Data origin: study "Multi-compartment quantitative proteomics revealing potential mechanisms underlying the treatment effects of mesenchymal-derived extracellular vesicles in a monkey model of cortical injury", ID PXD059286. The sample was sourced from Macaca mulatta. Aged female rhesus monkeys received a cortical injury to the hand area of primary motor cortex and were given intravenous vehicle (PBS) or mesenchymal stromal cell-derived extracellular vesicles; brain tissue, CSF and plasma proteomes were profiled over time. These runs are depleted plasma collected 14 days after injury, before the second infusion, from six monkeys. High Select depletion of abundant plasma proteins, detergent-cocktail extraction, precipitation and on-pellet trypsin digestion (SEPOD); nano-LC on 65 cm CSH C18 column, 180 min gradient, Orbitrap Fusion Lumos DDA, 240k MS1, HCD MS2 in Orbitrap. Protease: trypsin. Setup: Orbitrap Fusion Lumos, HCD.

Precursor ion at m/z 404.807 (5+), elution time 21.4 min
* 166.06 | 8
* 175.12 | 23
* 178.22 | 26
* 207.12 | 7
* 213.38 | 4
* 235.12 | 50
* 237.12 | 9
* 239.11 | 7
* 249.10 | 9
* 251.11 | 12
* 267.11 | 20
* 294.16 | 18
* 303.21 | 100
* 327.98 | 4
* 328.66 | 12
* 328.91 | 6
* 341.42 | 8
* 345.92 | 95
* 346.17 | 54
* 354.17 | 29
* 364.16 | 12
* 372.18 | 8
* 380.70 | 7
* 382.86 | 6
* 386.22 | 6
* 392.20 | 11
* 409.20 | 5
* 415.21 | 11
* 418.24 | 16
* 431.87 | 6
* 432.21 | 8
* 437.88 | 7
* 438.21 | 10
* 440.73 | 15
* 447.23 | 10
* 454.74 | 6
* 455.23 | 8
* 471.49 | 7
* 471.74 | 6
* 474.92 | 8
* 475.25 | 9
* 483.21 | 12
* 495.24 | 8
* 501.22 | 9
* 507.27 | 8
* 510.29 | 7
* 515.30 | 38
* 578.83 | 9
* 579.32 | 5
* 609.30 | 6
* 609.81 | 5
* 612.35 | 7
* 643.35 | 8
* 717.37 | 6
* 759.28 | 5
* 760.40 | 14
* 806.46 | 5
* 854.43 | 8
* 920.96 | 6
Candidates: {"HPHEPHEHGRPPPPDKR": 0.99}
Elemental formula: C88H130N32O24 | Theoretical neutral mass: 2018.9936 Da | Explained intensity: 53% | Neutral mass: 2018.999 Da
Marked peaks:
* 166.06 | 8 "n/a"
* 175.12 | 23 "y(1)"
* 178.22 | 26 "n/a"
* 207.12 | 7 "a(2)"
* 213.38 | 4 "n/a"
* 235.12 | 50 "b(2)"
* 237.12 | 9 "n/a"
* 239.11 | 7 "int HE-CO"
* 249.10 | 9 "int HE-H2O"
* 251.11 | 12 "b(4)++"
* 267.11 | 20 "int HE"
* 294.16 | 18 "n/a"
* 303.21 | 100 "y(2)"
* 327.98 | 4 "n/a"
* 328.66 | 12 "n/a"
* 328.91 | 6 "n/a"
* 341.42 | 8 "n/a"
* 345.92 | 95 "n/a"
* 346.17 | 54 "n/a"
* 354.17 | 29 "b(3)-H2O"
* 364.16 | 12 "int PHE"
* 372.18 | 8 "b(3)"
* 380.70 | 7 "n/a"
* 382.86 | 6 "n/a"
* 386.22 | 6 "y(10)+++"
* 392.20 | 11 "n/a"
* 409.20 | 5 "n/a"
* 415.21 | 11 "n/a"
* 418.24 | 16 "y(3)"
* 431.87 | 6 "n/a"
* 432.21 | 8 "n/a"
* 437.88 | 7 "b(11)+++"
* 438.21 | 10 "b(11)+++ 13C"
* 440.73 | 15 "n/a"
* 447.23 | 10 "n/a"
* 454.74 | 6 "n/a"
* 455.23 | 8 "n/a"
* 471.49 | 7 "n/a"
* 471.74 | 6 "n/a"
* 474.92 | 8 "y(12)+++"
* 475.25 | 9 "y(12)+++ 13C"
* 483.21 | 12 "b(4)-H2O"
* 495.24 | 8 "n/a"
* 501.22 | 9 "b(4)"
* 507.27 | 8 "y(13)+++"
* 510.29 | 7 "y(9)++"
* 515.30 | 38 "y(4)"
* 578.83 | 9 "y(10)++"
* 579.32 | 5 "n/a"
* 609.30 | 6 "n/a"
* 609.81 | 5 "n/a"
* 612.35 | 7 "y(5)"
* 643.35 | 8 "y(11)++"
* 717.37 | 6 "n/a"
* 759.28 | 5 "n/a"
* 760.40 | 14 "y(13)++"
* 806.46 | 5 "y(7)"
* 854.43 | 8 "n/a"
* 920.96 | 6 "n/a"